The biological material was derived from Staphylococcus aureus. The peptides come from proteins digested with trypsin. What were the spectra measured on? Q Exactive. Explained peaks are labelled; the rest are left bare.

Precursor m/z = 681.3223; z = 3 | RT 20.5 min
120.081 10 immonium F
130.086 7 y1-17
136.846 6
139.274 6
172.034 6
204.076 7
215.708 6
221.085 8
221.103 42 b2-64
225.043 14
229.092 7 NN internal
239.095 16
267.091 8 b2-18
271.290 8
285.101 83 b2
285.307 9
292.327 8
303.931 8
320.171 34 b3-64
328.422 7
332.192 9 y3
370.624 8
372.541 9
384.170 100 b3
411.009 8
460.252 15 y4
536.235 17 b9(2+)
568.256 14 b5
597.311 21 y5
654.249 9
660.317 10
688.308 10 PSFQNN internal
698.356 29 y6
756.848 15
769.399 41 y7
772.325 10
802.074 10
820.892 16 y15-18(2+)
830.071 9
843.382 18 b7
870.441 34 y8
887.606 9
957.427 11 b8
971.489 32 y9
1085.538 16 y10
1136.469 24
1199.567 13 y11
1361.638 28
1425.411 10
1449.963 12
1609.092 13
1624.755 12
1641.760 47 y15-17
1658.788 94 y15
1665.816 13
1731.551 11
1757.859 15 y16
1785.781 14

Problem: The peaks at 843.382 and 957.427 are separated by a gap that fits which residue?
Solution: The match is asparagine (N): gap 114.045, residue mass 114.043.

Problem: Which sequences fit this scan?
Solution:
- M(ox)HVPSFQNNTTATHQNAK - confident, 99%

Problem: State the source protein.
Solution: Extracellular matrix protein-binding protein emp (emp, P0C6P1), residues 253 to 270; it is shared, with other genes numbering 4.

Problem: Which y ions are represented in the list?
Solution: y3, y4, y5, y6, y7, y8, y9, y10, y11, y15 and y16.

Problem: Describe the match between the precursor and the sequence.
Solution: That is an error of +0.7 ppm, since the calculated m/z is 681.3218.

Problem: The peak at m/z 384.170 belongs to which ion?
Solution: m/z 384.170 is b3: the first 3 residues (MHV), charge 1+.